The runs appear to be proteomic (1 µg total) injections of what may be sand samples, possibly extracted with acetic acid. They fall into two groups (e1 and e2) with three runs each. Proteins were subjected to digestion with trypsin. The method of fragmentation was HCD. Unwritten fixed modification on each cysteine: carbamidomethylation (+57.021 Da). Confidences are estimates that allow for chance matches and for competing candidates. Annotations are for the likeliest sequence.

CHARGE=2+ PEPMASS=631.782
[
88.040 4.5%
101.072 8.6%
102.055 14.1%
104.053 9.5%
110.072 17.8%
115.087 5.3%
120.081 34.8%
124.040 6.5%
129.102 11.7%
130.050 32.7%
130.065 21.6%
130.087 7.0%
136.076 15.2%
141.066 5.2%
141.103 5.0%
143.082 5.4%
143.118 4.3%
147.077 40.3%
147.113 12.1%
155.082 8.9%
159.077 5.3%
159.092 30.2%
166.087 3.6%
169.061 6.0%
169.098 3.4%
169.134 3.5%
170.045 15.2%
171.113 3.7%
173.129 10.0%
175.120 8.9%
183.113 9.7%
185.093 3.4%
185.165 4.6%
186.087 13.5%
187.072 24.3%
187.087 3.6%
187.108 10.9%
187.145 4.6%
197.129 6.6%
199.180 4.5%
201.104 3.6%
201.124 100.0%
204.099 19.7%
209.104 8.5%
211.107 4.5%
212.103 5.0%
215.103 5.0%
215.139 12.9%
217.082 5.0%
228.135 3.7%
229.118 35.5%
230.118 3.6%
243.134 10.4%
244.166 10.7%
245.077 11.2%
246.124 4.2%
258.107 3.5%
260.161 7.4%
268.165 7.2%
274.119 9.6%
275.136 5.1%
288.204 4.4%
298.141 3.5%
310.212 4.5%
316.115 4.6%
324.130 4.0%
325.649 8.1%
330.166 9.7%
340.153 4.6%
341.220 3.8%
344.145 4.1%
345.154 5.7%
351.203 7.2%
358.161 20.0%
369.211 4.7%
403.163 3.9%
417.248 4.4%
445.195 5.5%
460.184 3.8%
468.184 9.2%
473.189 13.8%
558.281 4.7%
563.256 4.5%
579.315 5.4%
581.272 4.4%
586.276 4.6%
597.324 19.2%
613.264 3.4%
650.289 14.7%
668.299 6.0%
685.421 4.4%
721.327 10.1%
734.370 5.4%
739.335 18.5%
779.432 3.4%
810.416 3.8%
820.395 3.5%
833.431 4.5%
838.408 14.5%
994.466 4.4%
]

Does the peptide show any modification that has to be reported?
No, none to report.

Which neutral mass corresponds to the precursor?
1261.549 Da, the result of (m/z minus 1.00728) times 2.

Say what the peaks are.
| m/z | ion |
|---|---|
| 204.099 | y2+ +NA |
| 275.136 | y3+ +A |
| 229.118 | b2+ +DL |
| 358.161 | b3+ +E |
| 473.189 | b4+ +D |
| 586.276 | b5+ +L |
| 186.087 | y2-H2O+ |
| 187.072 | y2-NH3+ |
| 258.107 | y3-NH3+ |
| 211.107 | b2-H2O+ |
| 340.153 | b3-H2O+ |
| 88.040 | a1+ |
| 201.124 | a2+ |
| 330.166 | a3+ |
| 445.195 | a4+ |
| 558.281 | a5+ |
| 345.154 | internal SWA |
| 403.163 | internal ESW |
| 102.055 | imm E |
| 159.092 | imm W |

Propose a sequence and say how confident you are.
{"DLEDLESWANA": "99%"}

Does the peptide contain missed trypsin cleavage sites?
No missed sites.

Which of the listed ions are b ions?
b2, b3, b4 and b5.

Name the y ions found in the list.
y2 and y3.

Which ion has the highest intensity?
That's a2+ at m/z 201.124, in other words the first 2 residues (DL), charge 1+, minus CO.